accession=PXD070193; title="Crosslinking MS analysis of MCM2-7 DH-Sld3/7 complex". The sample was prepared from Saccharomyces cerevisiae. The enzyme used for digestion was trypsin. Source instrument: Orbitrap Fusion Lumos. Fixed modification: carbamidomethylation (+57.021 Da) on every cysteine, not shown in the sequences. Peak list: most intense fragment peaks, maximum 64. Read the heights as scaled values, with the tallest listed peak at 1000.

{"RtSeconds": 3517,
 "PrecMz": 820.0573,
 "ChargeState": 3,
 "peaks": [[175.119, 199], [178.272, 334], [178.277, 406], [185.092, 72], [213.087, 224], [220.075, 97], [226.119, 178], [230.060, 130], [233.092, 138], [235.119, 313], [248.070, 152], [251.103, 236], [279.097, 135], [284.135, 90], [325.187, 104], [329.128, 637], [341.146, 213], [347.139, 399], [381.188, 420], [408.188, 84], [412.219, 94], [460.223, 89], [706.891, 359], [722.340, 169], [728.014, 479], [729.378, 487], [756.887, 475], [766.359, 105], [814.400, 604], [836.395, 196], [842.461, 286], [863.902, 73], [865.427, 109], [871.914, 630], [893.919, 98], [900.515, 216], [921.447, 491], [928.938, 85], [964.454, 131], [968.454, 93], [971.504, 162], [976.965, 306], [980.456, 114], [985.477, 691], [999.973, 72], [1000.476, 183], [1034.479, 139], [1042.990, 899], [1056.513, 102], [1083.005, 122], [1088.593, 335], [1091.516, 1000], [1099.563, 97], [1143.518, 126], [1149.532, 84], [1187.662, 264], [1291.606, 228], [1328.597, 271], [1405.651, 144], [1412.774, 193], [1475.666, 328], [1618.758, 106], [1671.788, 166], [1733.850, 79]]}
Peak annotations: 220.075 is a2, 230.060 is b2-H2O, 248.070 is b2, 284.135 is y2, 329.128 is b3-H2O, 347.139 is b3, 381.188 is y3, 460.223 is b4, 766.359 is y6, 836.395 is y14 2+, 865.427 is y7, 928.938 is y16 2+, 964.454 is y17 2+, 980.456 is y8, 999.973 is y18 2+, 1056.513 is y19 2+, 1143.518 is y9, 1328.597 is y11, 1475.666 is y12, 1671.788 is y14
Rank 1: CSVIAAANPVFGQYDVNRDPHQ
Assignment confidence: secure, 99%
Close rivals: none
PTMs: only the fixed ones
Molecular formula: C106H160N32O34S
Monoisotopic mass: 2457.1495 Da
Bond coverage: 14 of 21